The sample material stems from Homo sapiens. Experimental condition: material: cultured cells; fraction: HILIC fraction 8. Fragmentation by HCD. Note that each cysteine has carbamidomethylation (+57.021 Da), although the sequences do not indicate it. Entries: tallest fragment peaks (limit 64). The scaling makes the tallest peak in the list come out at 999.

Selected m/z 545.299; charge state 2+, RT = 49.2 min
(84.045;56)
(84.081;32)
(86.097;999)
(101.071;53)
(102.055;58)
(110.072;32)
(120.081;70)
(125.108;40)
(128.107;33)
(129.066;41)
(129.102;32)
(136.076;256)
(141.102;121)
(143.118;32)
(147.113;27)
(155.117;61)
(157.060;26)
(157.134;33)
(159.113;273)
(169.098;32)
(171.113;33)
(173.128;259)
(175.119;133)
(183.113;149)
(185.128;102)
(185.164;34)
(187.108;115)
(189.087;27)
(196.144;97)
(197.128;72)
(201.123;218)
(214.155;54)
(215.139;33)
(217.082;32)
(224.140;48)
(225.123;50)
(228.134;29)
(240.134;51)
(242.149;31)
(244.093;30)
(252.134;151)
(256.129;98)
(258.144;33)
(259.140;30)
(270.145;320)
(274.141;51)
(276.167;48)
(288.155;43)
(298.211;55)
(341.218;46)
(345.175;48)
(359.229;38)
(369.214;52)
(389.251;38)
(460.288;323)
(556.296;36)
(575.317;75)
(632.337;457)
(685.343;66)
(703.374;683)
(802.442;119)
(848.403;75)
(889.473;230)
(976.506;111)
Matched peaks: 175.119 is y1 +R; 276.167 is y2 +T; 389.251 is y3 +L; 460.288 is y4 +A; 575.317 is y5 +D; 632.337 is y6 +G; 703.374 is y7 +A; 802.442 is y8 +V; 889.473 is y9 +S; 976.506 is y10 +S; 201.123 is b2 +LS; 288.155 is b3 +S; 259.140 is y2-NH3; 183.113 is b2-H2O; 270.145 is b3-H2O; 369.214 is b4-H2O; 173.128 is a2; 101.071 is AG-CO internal; 129.066 is AG internal; 143.118 is VA-CO internal; 157.134 is AL-CO internal; 159.113 is SV-CO internal; 169.098 is SV-H2O internal; 171.113 is VA internal; 185.128 is AL internal; 187.108 is SV internal; 197.128 is LT-H2O internal; 215.139 is LT internal; 228.134 is VAG internal; 240.134 is SVA-H2O internal; 244.093 is AGD internal; 256.129 is SSV-H2O internal; 258.144 is SVA internal; 274.141 is SSV internal; 345.175 is SSVA internal; 86.097 is Imm-L/I
Call: LSSVAGDALTR
Conf.: 0.99
Close rivals: none found
PTMs: none
Molecular formula: C45H80N14O17
Bond coverage: 10 of 10
Protein: Stalled ribosome sensor GCN1 (GCN1, Q92616)
Protein positions: 2097-2107